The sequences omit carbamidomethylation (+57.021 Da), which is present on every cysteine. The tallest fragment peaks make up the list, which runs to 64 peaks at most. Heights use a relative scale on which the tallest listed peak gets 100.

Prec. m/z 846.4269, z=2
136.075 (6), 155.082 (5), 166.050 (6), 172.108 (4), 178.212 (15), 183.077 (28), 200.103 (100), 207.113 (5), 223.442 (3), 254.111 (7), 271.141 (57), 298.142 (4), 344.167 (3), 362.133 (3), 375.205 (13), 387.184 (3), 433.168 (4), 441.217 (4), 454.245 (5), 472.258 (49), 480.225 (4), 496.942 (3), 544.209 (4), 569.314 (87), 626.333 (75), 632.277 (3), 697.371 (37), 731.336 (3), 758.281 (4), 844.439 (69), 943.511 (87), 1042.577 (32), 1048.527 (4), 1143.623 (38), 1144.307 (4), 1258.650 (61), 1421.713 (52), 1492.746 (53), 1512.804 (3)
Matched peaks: 200.103 (b2), 569.314 (y5), 943.511 (y9), 626.333 (y6), 844.439 (y8), 1258.650 (y12), 271.141 (b3), 1492.746 (y14), 1421.713 (y13), 472.258 (y4), 1143.623 (y11), 697.371 (y7), 1042.577 (y10), 183.077 (b2-NH3), 375.205 (y3), 254.111 (b3-NH3), 136.075 (imm(Y)), 155.082 (int GP), 454.245 (y4-H2O), 172.108 (a2), 731.336 (b7-H2O)
Best candidate: AQAYDTVVFAGPPPMK
How sure: high
PTMs: none; Chemical formula: C78H118N18O22S; Matched intensity: 91%; Backbone bonds with an ion: 12 of 15; Precursor neutral mass: 1690.839 Da; Residues the ladder does not order: A1-Q2, P14-K16

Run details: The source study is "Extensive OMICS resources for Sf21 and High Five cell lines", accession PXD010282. Organisms in this study: Spodoptera frugiperda and Trichoplusia ni. Recorded for this sample: strain: High Five; material: cells; extract: tryptic peptides, high pH reversed-phase prefractionated; method: MaxQuant Andromeda peak list, HCD FTMS. The protein sample was treated with trypsin for digestion. Fragment m/z values are singly charged equivalents where a charge could be assigned, and as recorded otherwise.